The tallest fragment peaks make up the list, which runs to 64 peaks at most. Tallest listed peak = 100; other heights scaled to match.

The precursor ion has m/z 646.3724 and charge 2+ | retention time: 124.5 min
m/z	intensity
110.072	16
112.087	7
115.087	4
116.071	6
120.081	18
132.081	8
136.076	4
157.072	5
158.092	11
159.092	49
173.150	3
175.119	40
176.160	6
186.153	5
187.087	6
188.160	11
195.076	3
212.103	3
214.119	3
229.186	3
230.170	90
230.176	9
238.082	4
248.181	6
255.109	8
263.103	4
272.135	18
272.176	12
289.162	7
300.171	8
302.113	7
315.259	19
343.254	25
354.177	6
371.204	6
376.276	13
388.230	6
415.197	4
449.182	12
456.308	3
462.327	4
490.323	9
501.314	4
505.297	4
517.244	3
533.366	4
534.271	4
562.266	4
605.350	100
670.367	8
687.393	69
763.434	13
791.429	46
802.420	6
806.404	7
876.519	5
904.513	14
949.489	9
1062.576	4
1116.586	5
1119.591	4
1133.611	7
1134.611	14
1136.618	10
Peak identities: 175.12 y1 +R; 289.16 y2 +N; 388.23 y3 +V; 501.31 y4 +I; 687.39 y5 +W; 802.42 y6 +D; 949.49 y7 +F; 343.25 b1 +[+229.1629]-L; 490.32 b2 +F; 605.35 b3 +D; 791.43 b4 +W; 904.51 b5 +I; 158.09 y1-NH3; 272.14 y2-NH3; 371.20 y3-NH3; 670.37 y5-NH3; 315.26 a1; 462.33 a2; 763.43 a4; 876.52 a5; 214.12 internal VN; 263.10 internal FD; 272.18 internal WI-CO; 300.17 internal WI; 302.11 internal DW; 415.20 internal DWI; 449.18 internal FDW; 562.27 internal FDWI; 112.09 imm R-NH3; 120.08 imm F; 159.09 imm W; 230.17 tag ion
Proposed sequence: [+229.1629]-LFDWIVNR
How sure: very strong
Other possibilities: none close
Chemical formula: C59[13C]4H95N14[15N]O14; Calculated mass: 1290.7287 Da; Explained intensity: 76%; Backbone bonds with an ion: 7 of 7; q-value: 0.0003; Protein: Unconventional myosin-Ia (MYO1A, Q9UBC5)

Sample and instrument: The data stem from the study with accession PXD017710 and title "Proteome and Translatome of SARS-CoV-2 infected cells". Organism: Homo sapiens. Experimental condition: run type: fraction series; material: cells; fraction: 8. The protease used was trypsin. The fragmentation method was HCD, and the measurements were made on Q Exactive HF.